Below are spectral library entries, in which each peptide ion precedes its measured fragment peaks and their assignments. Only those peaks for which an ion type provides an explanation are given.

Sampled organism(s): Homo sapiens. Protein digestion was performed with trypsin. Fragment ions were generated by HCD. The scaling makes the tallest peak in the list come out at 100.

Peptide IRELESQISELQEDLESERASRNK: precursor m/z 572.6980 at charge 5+
101.072;26.88 immonium Q | 102.056;37.79 immonium E | 129.103;15.38 y1-H2O | 147.113;9.83 y1
189.088;31.08 int ES-CO | 199.072;17.21 int ES-H2O | 201.124;16.98 int IS | 216.099;23.71 int SQ
217.083;52.98 int ES | 242.151;18.08 int QI | 261.160;10.31 y2 | 312.155;15.55 int LES-H2O
321.185;12.59 b5++ | 330.167;17.59 int LES | 364.703;10.83 b6++ | 399.236;12.18 b3
419.726;12.19 b7-H2O++ | 474.256;30.44 y8++ | 512.323;28.20 b4 | 538.778;40.72 y9++
595.319;52.25 y10++ | 641.364;49.85 b5 | 652.833;60.69 y11++ | 708.348;18.16 y12-H2O++
708.840;18.46 y12-NH3++ | 710.389;11.27 b6-H2O | 717.354;100.00 y12++ | 728.398;14.17 b6
772.872;32.59 y13-NH3++ | 781.384;52.39 y13++ | 837.926;35.18 y14++ | 856.455;54.10 b7
902.451;10.05 y15++ | 945.964;21.07 y16++
Confidence: 0.99

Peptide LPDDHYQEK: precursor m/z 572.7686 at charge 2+
102.055;5.40 immonium E | 110.072;16.70 immonium H | 129.103;36.55 y1-H2O | 130.086;15.83 y1-NH3
136.076;12.16 immonium Y | 147.113;31.86 y1 | 183.149;4.57 a2 | 213.087;4.95 int PD
258.144;5.59 y2-H2O | 276.155;4.54 y2 | 328.114;10.00 int PDD | 410.186;3.64 y6++
465.174;4.19 int PDDH | 467.695;5.13 y7++ | 507.218;4.85 y8-H2O++ | 507.720;5.67 y8-NH3++
516.226;100.00 y8++ | 563.764;5.08 precursor-H2O++ | 564.261;10.30 precursor-NH3++ | 567.272;9.81 y4
704.336;11.10 y5 | 819.359;9.30 y6 | 934.385;15.17 y7 | 1031.438;14.51 y8
Confidence: 0.99

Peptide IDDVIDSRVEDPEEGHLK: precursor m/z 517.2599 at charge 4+
102.056;19.45 immonium E | 110.072;18.96 immonium H | 129.103;36.25 y1-H2O | 130.087;17.61 y1-NH3
147.113;32.01 y1 | 185.056;12.08 int DS-H2O | 187.108;36.30 int DV-CO | 201.124;100.00 a2
203.066;7.95 int DS | 215.103;9.32 int DV | 229.119;46.75 b2 | 231.062;13.57 int DD
260.197;9.40 y2 | 324.131;3.38 int EGH | 328.188;9.64 int DVI | 330.133;13.61 int DDV
344.145;16.65 b3 | 405.214;26.93 y7++ | 443.214;3.85 b4 | 454.278;7.89 y4
583.318;10.77 y5 | 698.349;28.76 y12++ | 712.363;6.92 y6 | 746.858;3.41 y13-H2O++
755.860;44.26 y13++ | 809.420;19.31 y7 | 812.405;48.95 y14++
Confidence: 0.99